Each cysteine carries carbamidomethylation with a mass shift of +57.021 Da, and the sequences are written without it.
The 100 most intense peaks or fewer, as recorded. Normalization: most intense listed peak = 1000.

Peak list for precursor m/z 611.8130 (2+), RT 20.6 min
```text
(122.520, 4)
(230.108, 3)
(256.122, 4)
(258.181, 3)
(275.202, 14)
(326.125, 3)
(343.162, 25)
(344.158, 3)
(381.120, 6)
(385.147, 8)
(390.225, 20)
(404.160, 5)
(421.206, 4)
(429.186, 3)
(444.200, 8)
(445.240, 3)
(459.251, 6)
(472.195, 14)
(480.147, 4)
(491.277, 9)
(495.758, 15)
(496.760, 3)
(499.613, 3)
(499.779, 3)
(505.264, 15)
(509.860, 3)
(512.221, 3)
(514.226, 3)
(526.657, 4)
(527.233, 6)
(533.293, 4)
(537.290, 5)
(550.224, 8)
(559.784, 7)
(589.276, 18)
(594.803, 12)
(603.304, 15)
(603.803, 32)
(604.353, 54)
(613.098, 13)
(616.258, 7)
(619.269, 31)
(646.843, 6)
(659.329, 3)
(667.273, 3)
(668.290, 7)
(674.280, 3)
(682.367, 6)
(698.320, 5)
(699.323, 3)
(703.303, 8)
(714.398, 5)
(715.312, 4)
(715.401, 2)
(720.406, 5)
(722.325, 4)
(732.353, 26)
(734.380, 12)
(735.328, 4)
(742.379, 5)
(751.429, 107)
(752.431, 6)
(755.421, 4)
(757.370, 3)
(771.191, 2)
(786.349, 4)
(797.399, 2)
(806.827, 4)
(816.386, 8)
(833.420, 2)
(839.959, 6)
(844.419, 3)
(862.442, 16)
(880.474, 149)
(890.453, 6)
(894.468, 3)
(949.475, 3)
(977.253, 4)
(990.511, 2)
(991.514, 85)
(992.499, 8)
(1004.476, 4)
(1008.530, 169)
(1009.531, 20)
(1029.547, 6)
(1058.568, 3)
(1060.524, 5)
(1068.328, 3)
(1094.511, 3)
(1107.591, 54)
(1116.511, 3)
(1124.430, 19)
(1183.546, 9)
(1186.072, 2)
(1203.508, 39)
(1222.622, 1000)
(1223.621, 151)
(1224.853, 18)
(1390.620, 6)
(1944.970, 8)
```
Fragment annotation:
* 275.202 = y2
* 491.277 = y4
* 751.429 = y6
* 880.474 = y7
* 1008.530 = y8
* 1107.591 = y9
* 343.162 = b3
* 472.195 = b4
* 619.269 = b5
* 732.353 = b6
* 258.181 = y2-NH3
* 990.511 = y8-H2O
* 991.514 = y8-NH3
* 495.758 = y8-H2O 2+
* 603.304 = parent-NH3 2+
* 1222.622 = parent
* 752.431 = y6 M+1
* 1009.531 = y8 M+1
* 1223.621 = parent M+1
Top candidate: DVQEFLTDKK (0.99)
Modifications: none; Mass error: -10.4 ppm; Bonds covered: 7 of 9; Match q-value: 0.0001; Protein: SUI1 domain-containing protein (PDIGIT_LOCUS11993, A0A9W4XY14); Residues: 93-102; Species: Periconia digitata; Precursor neutral mass: 1221.611 Da

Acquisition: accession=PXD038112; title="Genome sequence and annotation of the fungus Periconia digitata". Source species: Periconia digitata. Conditions of this sample: strain: Y3 (CNCM I-4278); material: mycelium. Peptides were produced with trypsin as the protease. Spectra were acquired on timsTOF Pro.